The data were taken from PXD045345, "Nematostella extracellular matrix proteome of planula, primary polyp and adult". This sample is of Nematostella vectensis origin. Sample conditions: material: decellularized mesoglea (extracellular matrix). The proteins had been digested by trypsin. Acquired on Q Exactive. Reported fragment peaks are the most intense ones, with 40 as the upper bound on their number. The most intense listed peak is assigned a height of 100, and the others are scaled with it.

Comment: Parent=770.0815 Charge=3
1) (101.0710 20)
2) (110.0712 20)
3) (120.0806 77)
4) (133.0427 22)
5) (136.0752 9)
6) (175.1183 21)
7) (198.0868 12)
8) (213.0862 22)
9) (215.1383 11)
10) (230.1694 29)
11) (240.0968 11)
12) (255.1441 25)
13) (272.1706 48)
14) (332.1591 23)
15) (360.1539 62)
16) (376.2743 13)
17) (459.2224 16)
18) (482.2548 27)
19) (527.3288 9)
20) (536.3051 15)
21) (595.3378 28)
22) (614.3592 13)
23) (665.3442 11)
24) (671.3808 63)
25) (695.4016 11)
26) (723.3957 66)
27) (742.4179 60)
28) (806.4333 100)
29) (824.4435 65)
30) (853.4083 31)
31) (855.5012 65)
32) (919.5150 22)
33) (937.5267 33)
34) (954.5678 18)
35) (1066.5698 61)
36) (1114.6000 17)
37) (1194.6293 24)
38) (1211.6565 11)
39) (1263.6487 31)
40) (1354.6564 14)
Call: (+229.16)-HDLQTLEQC(+57.02)VLAGSAAIPR 0.99
Mods: a TMT 6/10/11-plex tag on the N-terminus and carbamidomethylation on C9; Formula: C96[13C]4H167N28[15N]O31S; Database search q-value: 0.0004; Source protein: Uncharacterized protein (NEMVEDRAFT_v1g241568, A7RYH8); Residues: 568-586; Residues whose order the peaks leave open: H1-D2, A15-I17
Annotated peaks:
1) (101.0710 20) [imm(Q)]
2) (110.0712 20) [imm(H)]
3) (120.0806 77) [?]
4) (133.0427 22) [imm(C(cam))]
5) (136.0752 9) [?]
6) (175.1183 21) [y1]
7) (198.0868 12) [?]
8) (213.0862 22) [?]
9) (215.1383 11) [int. TL]
10) (230.1694 29) [intact tag]
11) (240.0968 11) [?]
12) (255.1441 25) [y2-17]
13) (272.1706 48) [y2]
14) (332.1591 23) [?]
15) (360.1539 62) [?]
16) (376.2743 13) [?]
17) (459.2224 16) [?]
18) (482.2548 27) [b2]
19) (527.3288 9) [y5]
20) (536.3051 15) [?]
21) (595.3378 28) [b3]
22) (614.3592 13) [y6]
23) (665.3442 11) [?]
24) (671.3808 63) [y7]
25) (695.4016 11) [a4]
26) (723.3957 66) [b4]
27) (742.4179 60) [y8]
28) (806.4333 100) [b5-18]
29) (824.4435 65) [b5]
30) (853.4083 31) [?]
31) (855.5012 65) [y9]
32) (919.5150 22) [b6-18]
33) (937.5267 33) [b6]
34) (954.5678 18) [y10]
35) (1066.5698 61) [b7]
36) (1114.6000 17) [y11]
37) (1194.6293 24) [b8]
38) (1211.6565 11) [?]
39) (1263.6487 31) [?]
40) (1354.6564 14) [b9]